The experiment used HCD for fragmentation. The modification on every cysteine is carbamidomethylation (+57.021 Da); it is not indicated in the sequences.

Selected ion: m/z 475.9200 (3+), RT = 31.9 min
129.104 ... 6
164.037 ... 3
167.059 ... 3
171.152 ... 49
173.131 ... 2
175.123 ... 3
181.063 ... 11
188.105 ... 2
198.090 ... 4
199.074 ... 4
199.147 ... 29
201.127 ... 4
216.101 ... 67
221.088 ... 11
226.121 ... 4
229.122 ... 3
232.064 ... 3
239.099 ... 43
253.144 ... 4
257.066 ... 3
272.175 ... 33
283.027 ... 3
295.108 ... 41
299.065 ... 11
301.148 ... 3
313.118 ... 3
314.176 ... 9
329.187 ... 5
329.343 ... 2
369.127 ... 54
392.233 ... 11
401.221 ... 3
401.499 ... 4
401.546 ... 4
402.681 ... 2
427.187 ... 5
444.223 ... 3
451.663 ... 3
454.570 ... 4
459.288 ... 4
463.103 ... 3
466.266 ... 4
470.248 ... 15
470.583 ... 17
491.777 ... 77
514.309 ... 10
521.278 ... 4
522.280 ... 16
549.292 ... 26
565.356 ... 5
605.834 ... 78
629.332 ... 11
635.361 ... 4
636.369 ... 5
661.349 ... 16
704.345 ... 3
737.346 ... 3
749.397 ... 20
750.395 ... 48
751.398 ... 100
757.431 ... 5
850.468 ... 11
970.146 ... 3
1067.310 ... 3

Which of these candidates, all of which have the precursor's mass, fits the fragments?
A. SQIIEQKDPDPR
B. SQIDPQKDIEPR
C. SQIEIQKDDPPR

Select B (SQIDPQKDIEPR). Ion matches (b and y): 5 for A, 10 for B and 5 for C.

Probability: 0.99
Fragment matches: 175.123 -> y1, 272.175 -> y2, 401.221 -> y3, 514.309 -> y4, 629.332 -> y5, 757.431 -> y6, 491.777 -> y8++, 549.292 -> y9++, 605.834 -> y10++, 216.101 -> b2, 329.187 -> b3, 661.349 -> y11-NH3++, 198.090 -> b2-H2O, 199.074 -> b2-NH3, 427.187 -> b4-NH3, 188.105 -> a2, 470.248 -> precursor-NH3+++, 470.583 -> precursor-NH3+++ M+1